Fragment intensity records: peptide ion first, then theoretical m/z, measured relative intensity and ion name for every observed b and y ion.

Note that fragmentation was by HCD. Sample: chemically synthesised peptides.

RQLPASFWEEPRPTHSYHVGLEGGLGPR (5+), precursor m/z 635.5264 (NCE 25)
```text
165.100;1 <y3^2>,
175.119;3 <y1>,
221.642;2 <y4^2>,
248.156;7 <b4^2>,
272.172;4 <y2>,
278.664;2 <y6^2>,
283.674;2 <b5^2>,
285.167;5 <b2>,
327.190;6 <b6^2>,
329.193;23 <y3>,
398.251;41 <b3>,
442.277;5 <y4>,
493.764;4 <b8^2>,
499.299;6 <y5>,
546.301;6 <y11^2>,
556.320;26 <y6>,
558.285;2 <b9^2>,
566.341;28 <b5>,
611.645;2 <b15^3>,
622.807;2 <b10^2>,
627.833;2 <y12^2>,
644.006;35 <y18^3>,
653.373;49 <b6>,
671.349;5 <y13^2>,
685.363;15 <y7>,
687.020;17 <y19^3>,
730.035;76 <y20^3>,
740.696;4 <b18^3>,
749.383;3 <b12^2>,
773.719;3 <b19^3>,
792.061;98 <y21^3>,
792.726;100 <b20^3>,
798.447;5 <y8>,
800.441;50 <b7>,
830.421;6 <b21^3>,
838.929;2 <y16^2>,
841.084;21 <y22^3>,
848.434;3 <b14^2>,
855.468;29 <y9>,
870.095;18 <y23^3>,
873.435;7 <b22^3>,
892.442;4 <b23^3>,
893.774;7 <y24^3>,
911.449;10 <b24^3>,
954.537;10 <y10>,
965.506;2 <y18^2>,
986.521;5 <b8>,
1091.596;2 <y11>,
1094.548;2 <y20^2>,
1115.563;1 <b9>
```

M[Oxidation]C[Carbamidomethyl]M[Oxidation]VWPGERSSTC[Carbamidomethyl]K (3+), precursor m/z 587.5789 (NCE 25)
```text
147.113;14 <y1>,
307.143;5 <y2>,
308.073;19 <b2>,
455.109;12 <b3>,
462.714;5 <y8^2>,
511.240;100 <y9^2>,
554.177;13 <b4>,
604.280;62 <y10^2>,
653.814;58 <y11^2>,
727.332;63 <y12^2>,
740.256;9 <b5>,
807.347;19 <y13^2>,
1021.473;13 <y9>
```

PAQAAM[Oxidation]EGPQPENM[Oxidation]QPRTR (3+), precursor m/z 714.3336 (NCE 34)
```text
169.097;46 <b2>,
175.119;13 <y1>,
297.156;100 <b3>,
368.193;37 <b4>,
439.230;11 <b5>,
459.732;9 <y7^2>,
572.780;31 <y9^2>,
586.265;5 <b6>,
685.336;26 <y11^2>,
713.846;86 <y12^2>,
778.368;39 <y13^2>,
851.885;27 <y14^2>,
887.404;39 <y15^2>,
922.923;55 <y16^2>,
933.417;5 <b17^2>,
986.952;23 <y17^2>,
997.441;6 <b10>,
1022.470;24 <y18^2>
```

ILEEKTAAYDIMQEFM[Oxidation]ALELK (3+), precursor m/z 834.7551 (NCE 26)
```text
147.113;33 <y1>,
227.175;39 <b2>,
260.197;18 <y2>,
389.239;18 <y3>,
567.787;72 <b10^2>,
628.307;14 <y10^2>,
720.396;34 <y6>,
856.477;17 <b8>,
867.464;54 <y7>,
996.507;58 <y8>,
1019.541;15 <b9>,
1124.566;88 <y9>,
1134.568;100 <b10>,
1247.652;41 <b11>,
1255.606;44 <y10>,
1378.692;18 <b12>
```

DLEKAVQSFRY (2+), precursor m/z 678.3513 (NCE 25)
```text
182.081;4 <y1>,
229.118;38 <b2>,
338.182;9 <y2>,
358.161;30 <b3>,
485.251;9 <y3>,
486.256;15 <b4>,
499.775;75 <y8^2>,
557.293;39 <b5>,
564.296;62 <y9^2>,
572.283;36 <y4>,
587.814;49 <b10^2>,
620.838;55 <y10^2>,
656.361;34 <b6>,
700.341;62 <y5>,
784.420;11 <b7>,
799.410;63 <y6>,
870.447;100 <y7>,
871.452;28 <b8>,
998.542;24 <y8>,
1127.584;11 <y9>
```

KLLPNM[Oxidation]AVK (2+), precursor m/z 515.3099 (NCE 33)
```text
147.113;16 <y1>,
242.186;14 <b2>,
246.181;5 <y2>,
283.687;1 <b5^2>,
317.218;3 <y3>,
338.178;9 <y6^2>,
355.270;24 <b3>,
357.204;10 <b6^2>,
394.720;2 <y7^2>,
452.323;1 <b4>,
464.254;5 <y4>,
566.366;6 <b5>,
578.297;9 <y5>,
675.349;100 <y6>,
713.401;4 <b6>,
784.439;8 <b7>,
788.433;52 <y7>,
883.507;5 <b8>,
901.518;21 <y8>
```

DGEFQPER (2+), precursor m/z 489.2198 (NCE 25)
```text
173.056;16 <b2>,
175.119;8 <y1>,
302.098;47 <b3>,
338.674;8 <y5^2>,
401.214;100 <y3>,
431.706;3 <y7^2>,
449.167;10 <b4>,
529.273;38 <y4>,
577.225;8 <b5>,
676.341;62 <y5>,
805.384;5 <y6>
```

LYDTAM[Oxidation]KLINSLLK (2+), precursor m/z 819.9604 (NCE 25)
```text
147.113;96 <y1>,
260.197;70 <y2>,
277.155;27 <b2>,
392.182;7 <b3>,
460.313;14 <y4>,
493.229;7 <b4>,
564.266;7 <b5>,
574.356;36 <y5>,
624.373;65 <y11^2>,
633.824;26 <b11^2>,
681.887;100 <y12^2>,
687.440;34 <y6>,
690.366;10 <b12^2>,
711.302;8 <b6>,
763.418;46 <y13^2>,
800.524;36 <y7>,
928.619;14 <y8>,
952.481;14 <b8>,
1065.565;14 <b9>,
1146.692;26 <y10>,
1179.608;47 <b10>,
1362.766;28 <y12>
```

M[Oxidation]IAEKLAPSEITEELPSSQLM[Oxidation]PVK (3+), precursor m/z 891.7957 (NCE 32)
```text
147.113;11 <y1>,
261.127;15 <b2>,
332.164;11 <b3>,
343.234;30 <y3>,
461.206;6 <b4>,
490.269;12 <y4>,
501.768;23 <y9^2>,
543.779;22 <b10^2>,
600.321;9 <b11^2>,
650.844;12 <b12^2>,
702.385;12 <b6>,
715.366;4 <b13^2>,
773.423;39 <b7>,
818.444;7 <y7>,
905.476;7 <y8>,
957.507;4 <b9>,
1002.529;100 <y9>,
1086.550;26 <b10>,
1115.613;11 <y10>,
1199.634;10 <b11>,
1244.656;7 <y11>,
1373.698;5 <y12>
```

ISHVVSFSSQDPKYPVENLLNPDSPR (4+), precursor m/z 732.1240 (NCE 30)
```text
175.119;4 <y1>,
268.663;2 <b5^2>,
286.145;23 <y5^2>,
338.182;15 <b3>,
343.167;3 <y6^2>,
359.204;31 <y3>,
437.251;18 <b4>,
474.231;10 <y4>,
536.319;16 <b5>,
571.283;89 <y5>,
594.288;3 <b11^2>,
623.351;3 <b6>,
672.334;2 <b18^3>,
685.326;100 <y6>,
706.862;3 <b13^2>,
710.029;4 <b19^3>,
770.420;4 <b7>,
788.394;21 <b14^2>,
798.410;45 <y7>,
886.454;18 <b16^2>,
944.484;3 <b9>,
950.976;23 <b17^2>,
1007.997;42 <b18^2>,
1064.539;9 <b19^2>,
1072.542;3 <b10>,
1187.569;27 <b11>
```

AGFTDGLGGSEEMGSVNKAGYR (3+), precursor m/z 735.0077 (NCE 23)
```text
129.066;2 <b2>,
175.119;1 <y1>,
276.134;9 <b3>,
377.182;9 <b4>,
395.204;1 <y3>,
466.241;1 <y4>,
476.254;2 <y9^2>,
492.209;10 <b5>,
541.774;2 <y10^2>,
549.230;3 <b6>,
606.296;2 <y11^2>,
662.314;11 <b7>,
670.817;4 <y12^2>,
708.379;2 <y6>,
714.333;7 <y13^2>,
719.336;3 <b8>,
742.844;22 <y14^2>,
771.354;100 <y15^2>,
776.357;1 <b9>,
807.447;1 <y7>,
827.896;14 <y16^2>,
856.407;49 <y17^2>,
894.479;1 <y8>,
904.910;1 <b19^2>,
913.921;49 <y18^2>,
951.501;3 <y9>,
964.444;45 <y19^2>,
1037.979;2 <y20^2>,
1066.489;2 <y21^2>,
1082.541;1 <y10>,
1211.584;1 <y11>
```